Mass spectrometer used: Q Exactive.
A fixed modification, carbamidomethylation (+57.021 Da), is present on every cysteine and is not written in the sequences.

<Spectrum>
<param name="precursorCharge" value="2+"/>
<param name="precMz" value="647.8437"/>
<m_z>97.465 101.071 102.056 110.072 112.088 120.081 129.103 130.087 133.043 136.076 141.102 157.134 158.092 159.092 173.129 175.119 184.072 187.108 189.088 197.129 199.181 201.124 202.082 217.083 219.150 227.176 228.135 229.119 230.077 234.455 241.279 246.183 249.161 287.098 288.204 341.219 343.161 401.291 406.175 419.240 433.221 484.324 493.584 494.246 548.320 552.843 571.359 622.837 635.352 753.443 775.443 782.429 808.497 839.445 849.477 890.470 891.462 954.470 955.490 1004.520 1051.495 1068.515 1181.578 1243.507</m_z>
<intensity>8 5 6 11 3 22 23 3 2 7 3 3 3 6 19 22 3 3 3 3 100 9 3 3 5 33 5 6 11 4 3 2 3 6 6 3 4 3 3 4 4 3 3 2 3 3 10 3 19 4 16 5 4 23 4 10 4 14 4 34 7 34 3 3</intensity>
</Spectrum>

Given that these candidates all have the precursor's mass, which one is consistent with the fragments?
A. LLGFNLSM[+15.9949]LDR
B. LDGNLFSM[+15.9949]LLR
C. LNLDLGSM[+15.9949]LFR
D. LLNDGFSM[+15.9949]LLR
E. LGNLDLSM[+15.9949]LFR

Option D, LLNDGFSM[+15.9949]LLR.

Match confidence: near certain
Fragment ions: 112.088 immonium R-NH3; 120.081 immonium F; 158.092 y(1)-NH3; 175.119 y(1); 199.181 a(2); 202.082 internal ND-CO; 227.176 b(2); 228.135 internal LN; 230.077 internal ND; 287.098 internal NDG; 288.204 y(2); 341.219 b(3); 343.161 internal LND; 401.291 y(3); 484.324 y(4)-CH4SO; 548.320 y(4); 571.359 y(5)-CH4SO; 635.352 y(5); 775.443 y(7)-CH4SO; 782.429 y(6); 839.445 y(7); 890.470 y(8)-CH4SO; 891.462 y(8)-CH4SO iso1; 954.470 y(8); 1004.520 y(9)-CH4SO; 1051.495 y(9)-NH3; 1068.515 y(9)